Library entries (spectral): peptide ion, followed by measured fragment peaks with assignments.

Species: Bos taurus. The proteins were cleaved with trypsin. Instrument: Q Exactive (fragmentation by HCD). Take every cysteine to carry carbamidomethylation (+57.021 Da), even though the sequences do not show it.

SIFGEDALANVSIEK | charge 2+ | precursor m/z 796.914
	(147.113 22) "y1"
	(157.133 16)
	(159.091 12)
	(171.112 6)
	(173.128 100) "a2"
	(175.119 20)
	(185.128 23)
	(187.072 11)
	(197.128 9)
	(199.180 24)
	(201.123 65) "b2"
	(205.097 22)
	(215.139 6)
	(227.101 6)
	(227.175 25)
	(233.164 19)
	(235.107 11)
	(242.149 11)
	(247.108 6)
	(258.145 15) "y2-H2O"
	(261.159 13)
	(263.102 9)
	(272.170 6)
	(274.118 22)
	(276.155 14) "y2"
	(284.796 5)
	(298.214 5)
	(300.156 46) "internal DAL"
	(302.099 7) "internal GED"
	(303.982 30)
	(312.152 6)
	(334.140 40) "internal FGE"
	(341.225 6)
	(348.190 15) "b3"
	(387.204 10) "b4-H2O"
	(389.239 8) "y3"
	(401.212 17)
	(418.923 6)
	(419.228 24)
	(447.223 20) "internal IFGE"
	(448.220 6)
	(449.166 23) "internal FGED"
	(476.271 36) "y4"
	(488.246 6)
	(520.201 12)
	(531.770 7)
	(570.196 8)
	(575.342 13) "y5"
	(603.779 13)
	(604.274 9)
	(605.298 7)
	(624.308 7)
	(633.276 6)
	(658.304 6)
	(667.311 9)
	(685.229 7)
	(689.381 32) "y6"
	(700.324 14)
	(702.316 11) "b7-H2O"
	(714.374 38)
	(760.420 84) "y7"
	(766.396 14)
	(788.367 8)
	(789.388 9)
	(815.365 14)
	(828.420 21)
	(832.286 17)
	(862.407 13)
	(863.459 12)
	(873.504 69) "y8"
	(919.331 26)
	(944.544 42) "y9"
	(959.453 14)
	(960.443 10)
	(969.374 25)
	(978.434 17)
	(1016.359 9)
	(1030.497 15)
	(1031.514 10)
	(1033.374 56)
	(1059.568 65) "y10"
	(1082.468 16)
	(1125.481 18)
	(1131.542 19)
	(1143.473 7)
	(1146.450 28)
	(1156.514 10)
	(1188.622 27) "y11"
	(1189.608 10)
	(1206.552 18)
	(1245.632 74) "y12"
	(1254.524 16)
	(1294.558 9)
	(1367.619 13)
	(1392.694 36) "y13"
	(1408.549 11)
How sure: firm, 99%